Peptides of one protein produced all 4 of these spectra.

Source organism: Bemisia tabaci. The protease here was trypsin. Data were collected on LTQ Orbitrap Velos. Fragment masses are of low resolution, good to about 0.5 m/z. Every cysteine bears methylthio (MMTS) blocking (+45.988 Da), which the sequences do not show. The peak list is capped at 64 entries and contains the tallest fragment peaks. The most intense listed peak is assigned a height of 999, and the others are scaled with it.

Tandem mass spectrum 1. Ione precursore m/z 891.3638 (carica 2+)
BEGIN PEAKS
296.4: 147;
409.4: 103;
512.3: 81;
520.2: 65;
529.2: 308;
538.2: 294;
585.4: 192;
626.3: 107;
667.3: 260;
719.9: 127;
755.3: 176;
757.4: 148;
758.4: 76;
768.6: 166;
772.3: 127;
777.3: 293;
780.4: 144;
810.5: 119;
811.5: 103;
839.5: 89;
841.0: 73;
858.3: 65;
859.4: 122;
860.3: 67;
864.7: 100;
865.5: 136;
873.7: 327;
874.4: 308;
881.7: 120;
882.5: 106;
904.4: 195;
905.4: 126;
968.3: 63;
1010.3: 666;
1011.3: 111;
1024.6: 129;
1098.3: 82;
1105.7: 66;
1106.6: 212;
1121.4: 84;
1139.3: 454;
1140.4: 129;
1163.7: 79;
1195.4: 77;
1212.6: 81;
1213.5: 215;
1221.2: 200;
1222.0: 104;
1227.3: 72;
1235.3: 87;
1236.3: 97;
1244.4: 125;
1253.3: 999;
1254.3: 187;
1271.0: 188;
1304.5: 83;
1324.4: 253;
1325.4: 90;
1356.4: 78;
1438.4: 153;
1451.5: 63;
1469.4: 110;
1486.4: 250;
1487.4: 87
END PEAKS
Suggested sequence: DLDNANEDDLEEICK
Probability: 99%
Marked peaks:
BEGIN PEAKS
296.4: 147 "n/a";
409.4: 103 "n/a";
512.3: 81 "b5-NH3";
520.2: 65 "y4-H2O";
529.2: 308 "b5";
538.2: 294 "y4";
585.4: 192 "n/a";
626.3: 107 "b6-NH3";
667.3: 260 "y5";
719.9: 127 "y12++";
755.3: 176 "b7-NH3";
757.4: 148 "n/a";
758.4: 76 "n/a";
768.6: 166 "n/a";
772.3: 127 "b7";
777.3: 293 "y13++";
780.4: 144 "y6";
810.5: 119 "n/a";
811.5: 103 "n/a";
839.5: 89 "n/a";
841.0: 73 "n/a";
858.3: 65 "n/a";
859.4: 122 "n/a";
860.3: 67 "n/a";
864.7: 100 "n/a";
865.5: 136 "n/a";
873.7: 327 "n/a";
874.4: 308 "n/a";
881.7: 120 "n/a";
882.5: 106 "n/a";
904.4: 195 "n/a";
905.4: 126 "n/a";
968.3: 63 "n/a";
1010.3: 666 "y8";
1011.3: 111 "y8 iso1";
1024.6: 129 "n/a";
1098.3: 82 "b10-NH3";
1105.7: 66 "n/a";
1106.6: 212 "n/a";
1121.4: 84 "y9-H2O";
1139.3: 454 "y9";
1140.4: 129 "y9 iso1";
1163.7: 79 "n/a";
1195.4: 77 "n/a";
1212.6: 81 "n/a";
1213.5: 215 "n/a";
1221.2: 200 "n/a";
1222.0: 104 "n/a";
1227.3: 72 "b11-NH3";
1235.3: 87 "n/a";
1236.3: 97 "y10-NH3";
1244.4: 125 "b11";
1253.3: 999 "y10";
1254.3: 187 "y10 iso1";
1271.0: 188 "n/a";
1304.5: 83 "n/a";
1324.4: 253 "y11";
1325.4: 90 "y11 iso1";
1356.4: 78 "b12-NH3";
1438.4: 153 "y12";
1451.5: 63 "n/a";
1469.4: 110 "b13-NH3";
1486.4: 250 "b13";
1487.4: 87 "b13 iso1"
END PEAKS

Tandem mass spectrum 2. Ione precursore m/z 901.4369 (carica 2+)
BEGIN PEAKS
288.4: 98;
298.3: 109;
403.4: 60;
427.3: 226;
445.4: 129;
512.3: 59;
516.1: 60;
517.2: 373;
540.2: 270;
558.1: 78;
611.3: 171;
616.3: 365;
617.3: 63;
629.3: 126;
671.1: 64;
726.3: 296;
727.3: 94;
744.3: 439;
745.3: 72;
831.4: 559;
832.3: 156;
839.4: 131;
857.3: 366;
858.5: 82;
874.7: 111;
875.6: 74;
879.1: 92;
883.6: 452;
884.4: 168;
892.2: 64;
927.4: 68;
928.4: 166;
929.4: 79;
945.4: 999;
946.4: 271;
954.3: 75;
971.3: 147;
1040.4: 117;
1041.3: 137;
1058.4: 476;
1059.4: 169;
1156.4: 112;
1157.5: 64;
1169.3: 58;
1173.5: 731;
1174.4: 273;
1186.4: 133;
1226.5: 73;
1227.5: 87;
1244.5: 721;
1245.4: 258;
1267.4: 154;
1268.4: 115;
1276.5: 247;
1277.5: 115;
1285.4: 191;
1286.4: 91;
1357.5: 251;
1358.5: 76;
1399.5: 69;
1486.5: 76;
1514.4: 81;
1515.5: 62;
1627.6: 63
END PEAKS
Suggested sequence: EWEIADLNSQVNDLR
Probability: 99%
Marked peaks:
BEGIN PEAKS
288.4: 98 "n/a";
298.3: 109 "n/a";
403.4: 60 "n/a";
427.3: 226 "n/a";
445.4: 129 "n/a";
512.3: 59 "n/a";
516.1: 60 "n/a";
517.2: 373 "y4";
540.2: 270 "b4-H2O";
558.1: 78 "b4";
611.3: 171 "b5-H2O";
616.3: 365 "y5";
617.3: 63 "y5 iso1";
629.3: 126 "b5";
671.1: 64 "n/a";
726.3: 296 "b6-H2O or y6-H2O";
727.3: 94 "n/a";
744.3: 439 "y6 or b6";
745.3: 72 "n/a";
831.4: 559 "y7";
832.3: 156 "y7 iso1";
839.4: 131 "b7-H2O";
857.3: 366 "b7";
858.5: 82 "b7 iso1";
874.7: 111 "n/a";
875.6: 74 "n/a";
879.1: 92 "n/a";
883.6: 452 "n/a";
884.4: 168 "n/a";
892.2: 64 "n/a";
927.4: 68 "y8-H2O";
928.4: 166 "y8-NH3";
929.4: 79 "y8-NH3 iso1";
945.4: 999 "y8";
946.4: 271 "y8 iso1";
954.3: 75 "b8-NH3";
971.3: 147 "b8";
1040.4: 117 "b9-H2O or y9-H2O";
1041.3: 137 "b9-NH3 or y9-NH3";
1058.4: 476 "y9 or b9";
1059.4: 169 "n/a";
1156.4: 112 "y10-NH3";
1157.5: 64 "y10-NH3 iso1";
1169.3: 58 "b10-NH3";
1173.5: 731 "y10";
1174.4: 273 "y10 iso1";
1186.4: 133 "b10";
1226.5: 73 "y11-H2O";
1227.5: 87 "y11-NH3";
1244.5: 721 "y11";
1245.4: 258 "y11 iso1";
1267.4: 154 "b11-H2O";
1268.4: 115 "n/a";
1276.5: 247 "n/a";
1277.5: 115 "n/a";
1285.4: 191 "b11";
1286.4: 91 "b11 iso1";
1357.5: 251 "y12";
1358.5: 76 "y12 iso1";
1399.5: 69 "b12";
1486.5: 76 "n/a";
1514.4: 81 "b13";
1515.5: 62 "b13 iso1";
1627.6: 63 "b14"
END PEAKS

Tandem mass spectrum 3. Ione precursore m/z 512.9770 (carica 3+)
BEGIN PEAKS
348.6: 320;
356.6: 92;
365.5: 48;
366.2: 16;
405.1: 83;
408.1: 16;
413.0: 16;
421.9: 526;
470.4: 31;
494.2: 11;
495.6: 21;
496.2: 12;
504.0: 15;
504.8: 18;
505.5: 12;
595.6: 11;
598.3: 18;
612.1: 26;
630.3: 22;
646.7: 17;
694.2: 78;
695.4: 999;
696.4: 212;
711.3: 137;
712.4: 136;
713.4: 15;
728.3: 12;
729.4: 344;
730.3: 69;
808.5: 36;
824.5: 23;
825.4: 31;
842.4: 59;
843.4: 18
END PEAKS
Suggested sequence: LMNAVTVIPQPLLK
Probability: 99%
Marked peaks:
BEGIN PEAKS
348.6: 320 "y6++";
356.6: 92 "n/a";
365.5: 48 "n/a";
366.2: 16 "n/a";
405.1: 83 "y7++";
408.1: 16 "n/a";
413.0: 16 "n/a";
421.9: 526 "b8++";
470.4: 31 "n/a";
494.2: 11 "n/a";
495.6: 21 "n/a";
496.2: 12 "n/a";
504.0: 15 "n/a";
504.8: 18 "n/a";
505.5: 12 "n/a";
595.6: 11 "n/a";
598.3: 18 "n/a";
612.1: 26 "n/a";
630.3: 22 "b6";
646.7: 17 "n/a";
694.2: 78 "n/a";
695.4: 999 "y6";
696.4: 212 "y6 iso1";
711.3: 137 "b7-H2O";
712.4: 136 "n/a";
713.4: 15 "n/a";
728.3: 12 "n/a";
729.4: 344 "b7";
730.3: 69 "b7 iso1";
808.5: 36 "y7";
824.5: 23 "b8-H2O";
825.4: 31 "b8-NH3";
842.4: 59 "b8";
843.4: 18 "b8 iso1"
END PEAKS

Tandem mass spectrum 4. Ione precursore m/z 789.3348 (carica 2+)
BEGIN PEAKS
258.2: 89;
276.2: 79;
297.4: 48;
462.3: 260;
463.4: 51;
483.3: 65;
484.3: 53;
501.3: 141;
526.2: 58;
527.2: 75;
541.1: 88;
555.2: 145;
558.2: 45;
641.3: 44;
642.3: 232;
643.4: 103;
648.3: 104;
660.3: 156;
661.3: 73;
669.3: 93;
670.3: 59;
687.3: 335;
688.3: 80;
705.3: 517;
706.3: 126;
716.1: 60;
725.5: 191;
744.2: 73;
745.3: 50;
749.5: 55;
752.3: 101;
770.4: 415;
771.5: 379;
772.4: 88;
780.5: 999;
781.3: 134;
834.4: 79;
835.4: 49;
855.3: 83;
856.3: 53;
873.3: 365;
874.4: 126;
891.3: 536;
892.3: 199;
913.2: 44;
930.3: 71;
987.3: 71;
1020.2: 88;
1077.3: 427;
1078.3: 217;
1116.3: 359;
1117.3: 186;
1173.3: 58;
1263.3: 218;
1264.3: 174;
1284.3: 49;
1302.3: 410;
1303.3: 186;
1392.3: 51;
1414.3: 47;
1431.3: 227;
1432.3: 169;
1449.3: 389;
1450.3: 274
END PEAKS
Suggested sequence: KGEGEGEGEGGEGEEK
Probability: 99%
Marked peaks:
BEGIN PEAKS
258.2: 89 "n/a";
276.2: 79 "y2";
297.4: 48 "n/a";
462.3: 260 "y4";
463.4: 51 "y4 iso1";
483.3: 65 "n/a";
484.3: 53 "n/a";
501.3: 141 "n/a";
526.2: 58 "n/a";
527.2: 75 "n/a";
541.1: 88 "b6-NH3";
555.2: 145 "n/a";
558.2: 45 "b6";
641.3: 44 "n/a";
642.3: 232 "n/a";
643.4: 103 "n/a";
648.3: 104 "y6";
660.3: 156 "n/a";
661.3: 73 "n/a";
669.3: 93 "b7-H2O";
670.3: 59 "n/a";
687.3: 335 "b7";
688.3: 80 "b7 iso1";
705.3: 517 "y7";
706.3: 126 "y7 iso1";
716.1: 60 "n/a";
725.5: 191 "y15++";
744.2: 73 "b8";
745.3: 50 "n/a";
749.5: 55 "n/a";
752.3: 101 "n/a";
770.4: 415 "n/a";
771.5: 379 "n/a";
772.4: 88 "n/a";
780.5: 999 "parent-H2O++";
781.3: 134 "n/a";
834.4: 79 "n/a";
835.4: 49 "n/a";
855.3: 83 "b9-H2O";
856.3: 53 "n/a";
873.3: 365 "b9";
874.4: 126 "b9 iso1";
891.3: 536 "y9";
892.3: 199 "y9 iso1";
913.2: 44 "b10-NH3";
930.3: 71 "b10";
987.3: 71 "b11";
1020.2: 88 "y10";
1077.3: 427 "y11";
1078.3: 217 "y11 iso1";
1116.3: 359 "b12";
1117.3: 186 "b12 iso1";
1173.3: 58 "b13";
1263.3: 218 "y13";
1264.3: 174 "y13 iso1";
1284.3: 49 "b14-H2O";
1302.3: 410 "b14";
1303.3: 186 "b14 iso1";
1392.3: 51 "y14";
1414.3: 47 "b15-NH3";
1431.3: 227 "b15";
1432.3: 169 "b15 iso1";
1449.3: 389 "y15";
1450.3: 274 "y15 iso1"
END PEAKS

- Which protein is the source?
  Troponin I (BEMITA_LOCUS4324, A0A9P0G4D5).

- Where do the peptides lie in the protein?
  DLDNANEDDLEEICK (89-103), EWEIADLNSQVNDLR (127-141), KGEGEGEGEGGEGEEK (204-219), LMNAVTVIPQPLLK (292-305).

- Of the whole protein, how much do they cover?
  Coverage 14% (60/442 residues).